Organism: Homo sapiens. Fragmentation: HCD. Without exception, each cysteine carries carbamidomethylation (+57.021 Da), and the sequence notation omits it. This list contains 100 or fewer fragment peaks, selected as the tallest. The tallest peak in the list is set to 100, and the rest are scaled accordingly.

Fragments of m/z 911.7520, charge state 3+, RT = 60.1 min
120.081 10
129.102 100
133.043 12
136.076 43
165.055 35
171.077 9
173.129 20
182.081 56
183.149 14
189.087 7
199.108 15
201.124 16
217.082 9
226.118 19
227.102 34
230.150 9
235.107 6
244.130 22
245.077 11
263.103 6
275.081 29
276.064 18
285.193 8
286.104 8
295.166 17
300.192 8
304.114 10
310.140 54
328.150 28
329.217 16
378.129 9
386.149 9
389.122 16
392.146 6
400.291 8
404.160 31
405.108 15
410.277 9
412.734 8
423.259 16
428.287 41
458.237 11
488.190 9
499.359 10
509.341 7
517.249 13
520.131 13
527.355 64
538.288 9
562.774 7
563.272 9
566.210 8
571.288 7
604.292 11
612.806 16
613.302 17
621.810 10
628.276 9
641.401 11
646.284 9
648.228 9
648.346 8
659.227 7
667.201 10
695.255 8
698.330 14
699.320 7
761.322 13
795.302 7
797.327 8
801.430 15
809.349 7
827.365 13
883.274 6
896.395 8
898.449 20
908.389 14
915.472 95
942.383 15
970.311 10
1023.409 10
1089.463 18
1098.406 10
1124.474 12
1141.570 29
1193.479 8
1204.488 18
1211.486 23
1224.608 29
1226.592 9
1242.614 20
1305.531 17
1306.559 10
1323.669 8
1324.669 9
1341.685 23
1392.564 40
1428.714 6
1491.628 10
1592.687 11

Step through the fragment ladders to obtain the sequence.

Taking the precursor at m/z 911.7520 with its charge of 3+, we get a neutral mass of 2732.234 Da.

The y series is read from the C-terminus and starts from water plus a proton (19.018):
y1 182.081: +163.063 = Y
y2 295.166: +113.085 = L/I
y3 423.259: +128.093 = K
y4 538.288: +115.029 = D
y6 827.365: +289.077 = possibly C(+57.02) + E (order not shown)
y7 942.383: +115.018 = D
y8 1089.463: +147.080 = F
y9 1204.488: +115.025 = D
y10 1305.531: +101.043 = T
y11 1392.564: +87.033 = S
y12 1491.628: +99.064 = V
y13 1592.687: +101.059 = T
Step from the final y ion to the whole peptide (MH+): 1140.55 = a stretch of undetermined residues

b ions in order from the N-terminus, measured from a proton (1.007):
b2 230.150: +229.143 = possibly K + T (order not shown)
b3 329.217: +99.067 = V
b4 428.287: +99.070 = V
b5 527.355: +99.068 = V
b6 641.401: +114.046 = N
b7 801.430: +160.029 = C(+57.02)
b8 915.472: +114.042 = N
b10 1141.570: +226.098 = possibly E + P (order not shown)
b11 1242.614: +101.044 = T
b12 1341.685: +99.071 = V
b13 1428.714: +87.029 = S

Putting the steps together: [229.143]VVVNCN[226.098]TVSTDFD[289.077]DKLY. This is not a full sequence. L is written for L/I.

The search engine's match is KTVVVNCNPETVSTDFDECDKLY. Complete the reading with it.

229.143 = KT (calculated 229.143)
226.098 = PE (calculated 226.095)
289.077 = EC(cam) (calculated 289.073)
The peptide's calculated mass is 2732.231 Da.

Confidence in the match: 99%
What each peak is: y1 182.081; y2 295.166; y3 423.259; y4 538.288; y6 827.365; y7 942.383; y8 1089.463; y9 1204.488; y10 1305.531; y11 1392.564; y12 1491.628; y13 1592.687; b2 230.150; b3 329.217; b4 428.287; b5 527.355; b6 641.401; b7 801.430; b8 915.472; b8^2 458.237; b10 1141.570; b10^2 571.288; b11 1242.614; b11^2 621.810; b12 1341.685; b13 1428.714; y6-H2O 809.349; b4-H2O 410.277; b5-H2O 509.341; b8-NH3 898.449; b10-NH3^2 562.774; b11-H2O 1224.608; b11-H2O^2 612.806; b11-NH3^2 613.302; b12-H2O 1323.669; b12-NH3 1324.669; a4 400.291; a5 499.359; internal ST-H2O 171.077; internal TV-CO 173.129; internal ST 189.087; internal PE-CO 199.108; internal TV 201.124; internal TD 217.082; internal PE 227.102; internal DF-CO 235.107; internal DK 244.130; internal DE 245.077; internal DF 263.103; internal NC 275.081; internal CD 276.064; internal STD-H2O 286.104; internal TVV 300.192; internal STD 304.114; internal PET-H2O 310.140; internal PET 328.150; internal DFD 378.129; internal NCN 389.122; internal FDE 392.146; internal CDK 404.160; internal DEC 405.108; internal VNCN 488.190; imm. F 120.081; imm. C(cam) 133.043; imm. Y 136.076; b10-NH3^2+i 563.272